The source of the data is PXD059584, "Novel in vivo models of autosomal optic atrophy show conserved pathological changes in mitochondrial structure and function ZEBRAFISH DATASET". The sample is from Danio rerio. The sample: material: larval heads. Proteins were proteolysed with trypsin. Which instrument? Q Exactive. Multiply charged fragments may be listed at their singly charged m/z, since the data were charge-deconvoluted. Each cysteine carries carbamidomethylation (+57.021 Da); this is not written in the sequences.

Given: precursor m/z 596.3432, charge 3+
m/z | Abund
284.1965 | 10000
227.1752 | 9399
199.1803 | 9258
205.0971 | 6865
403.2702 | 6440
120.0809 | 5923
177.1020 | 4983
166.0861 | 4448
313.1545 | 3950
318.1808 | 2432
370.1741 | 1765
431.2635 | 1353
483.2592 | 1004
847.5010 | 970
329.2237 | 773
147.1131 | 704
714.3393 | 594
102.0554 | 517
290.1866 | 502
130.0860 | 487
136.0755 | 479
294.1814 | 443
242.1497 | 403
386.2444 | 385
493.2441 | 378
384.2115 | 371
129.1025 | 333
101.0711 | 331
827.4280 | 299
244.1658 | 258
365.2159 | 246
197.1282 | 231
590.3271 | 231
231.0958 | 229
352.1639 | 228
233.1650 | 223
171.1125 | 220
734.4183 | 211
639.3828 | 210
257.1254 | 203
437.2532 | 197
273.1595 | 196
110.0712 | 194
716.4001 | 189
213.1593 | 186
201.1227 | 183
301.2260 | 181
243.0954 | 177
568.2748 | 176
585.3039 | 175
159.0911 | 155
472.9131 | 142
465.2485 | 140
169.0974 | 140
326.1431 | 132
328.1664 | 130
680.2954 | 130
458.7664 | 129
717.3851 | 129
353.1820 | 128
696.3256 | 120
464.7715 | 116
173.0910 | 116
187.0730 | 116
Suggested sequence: QSQLQELILQQIAFK
Estimated confidence: 90%
Modified residues: none; Elemental formula: C81H135N21O24; Cleavages seen: 8 of 14; Protein match: Transcription factor (tfdp1a, Q803N1); Position in protein: 220-234; Measured neutral mass: 1786.008 Da; Order taken from the database: Q1-Q5, Q10-I12
Interpreted peaks:
- 101.0711: a1
- 102.0554: Imm-E
- 120.0809: Imm-F
- 129.1025: y1-18
- 130.0860: y1-17
- 147.1131: y1
- 294.1814: y2
- 326.1431: b3-18
- 365.2159: y3
- 568.2748: b5-17
- 585.3039: b5
- 590.3271: prec-18^3
- 696.3256: b6-18
- 714.3393: b6
- 717.3851: y6-17
- 734.4183: y6
- 827.4280: b7
- 847.5010: y7